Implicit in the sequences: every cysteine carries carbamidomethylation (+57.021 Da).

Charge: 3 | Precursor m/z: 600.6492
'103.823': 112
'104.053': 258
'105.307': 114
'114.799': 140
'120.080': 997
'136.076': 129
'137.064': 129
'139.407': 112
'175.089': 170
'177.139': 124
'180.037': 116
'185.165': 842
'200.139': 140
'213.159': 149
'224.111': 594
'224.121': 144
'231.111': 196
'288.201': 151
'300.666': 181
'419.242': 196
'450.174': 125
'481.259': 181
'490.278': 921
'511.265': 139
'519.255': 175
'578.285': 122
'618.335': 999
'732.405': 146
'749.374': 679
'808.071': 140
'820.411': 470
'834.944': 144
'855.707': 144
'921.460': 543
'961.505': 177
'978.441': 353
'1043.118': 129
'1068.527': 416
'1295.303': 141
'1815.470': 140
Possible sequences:
1. LVYQNIFTAMQAMIR as its M+1 isotope (confidence 90%)
Chemical formula: C81H131N21O21S2
Calculated mass: 1797.9270 Da
Explained intensity: 54%
Stretches of unproven order: L1-V2, Y3-I6, M10-Q11, I14-R15
Fragment matches:
ion	m/z
immonium M	104.053
immonium F	120.080
immonium Y	136.076
a(2)	185.165
b(2)	213.159
y(2)	288.201
y(3)	419.242
y(4)	490.278
int. YQNI	519.255
y(6)	749.374
y(7)	820.411
y(8)	921.460
b(8)-H2O	961.505
y(9)	1068.527

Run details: organism=Homo sapiens. Conditions of this sample: material: cells; strain: 143B.TK- and its rho0 derivative (mixed); method: SILAC labelling, Q Exactive; silac mix: rho0 cells versus parental 143B.TK- cells; fraction: pH 4. Proteins were subjected to digestion with trypsin. Dissociation method: HCD.